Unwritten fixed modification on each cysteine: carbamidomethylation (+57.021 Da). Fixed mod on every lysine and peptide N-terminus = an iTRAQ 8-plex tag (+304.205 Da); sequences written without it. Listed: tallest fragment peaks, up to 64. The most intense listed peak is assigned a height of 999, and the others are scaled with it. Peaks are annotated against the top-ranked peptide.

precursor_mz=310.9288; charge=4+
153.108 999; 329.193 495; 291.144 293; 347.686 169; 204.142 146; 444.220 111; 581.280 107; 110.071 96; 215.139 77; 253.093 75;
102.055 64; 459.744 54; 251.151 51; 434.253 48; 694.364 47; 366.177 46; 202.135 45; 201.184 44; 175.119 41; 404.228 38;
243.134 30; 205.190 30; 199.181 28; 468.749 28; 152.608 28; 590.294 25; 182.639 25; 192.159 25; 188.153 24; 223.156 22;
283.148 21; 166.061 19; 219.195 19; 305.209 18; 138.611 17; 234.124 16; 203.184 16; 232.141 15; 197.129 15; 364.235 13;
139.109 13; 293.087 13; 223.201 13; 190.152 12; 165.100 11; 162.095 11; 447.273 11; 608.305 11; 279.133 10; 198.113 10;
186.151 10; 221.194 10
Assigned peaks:
y1 +R 175.119
y2 +G 232.141
y3 +P 329.193
y3 2+ 165.100
y4 +D 444.220
y5 +H 581.280
y5 2+ 291.144
y6 +L 694.364
y6 2+ 347.686
y7 2+ +I 404.228
b1 +E 434.253
internal LH-CO 223.156
internal LH 251.151
internal HD 253.093
internal ILH 364.235
internal LHD 366.177
immonium E 102.055
immonium H 110.071
Proposed peptide: EILHDPGR
Match confidence: 99%
PTMs: only the fixed ones; Chemical formula: C47[13C]7H89N16[15N]O16; Explained intensity: 48%; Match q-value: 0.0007; Protein: 60S ribosomal protein L8 (PTTT1_LOCUS7106, A0A8J9X1P9)

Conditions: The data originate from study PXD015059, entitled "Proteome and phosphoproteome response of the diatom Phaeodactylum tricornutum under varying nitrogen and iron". Sample origin: Phaeodactylum tricornutum. Recorded for this sample: material: cells. Peptides were produced with trypsin as the protease. Measurements were performed with LTQ Orbitrap Velos as the instrument.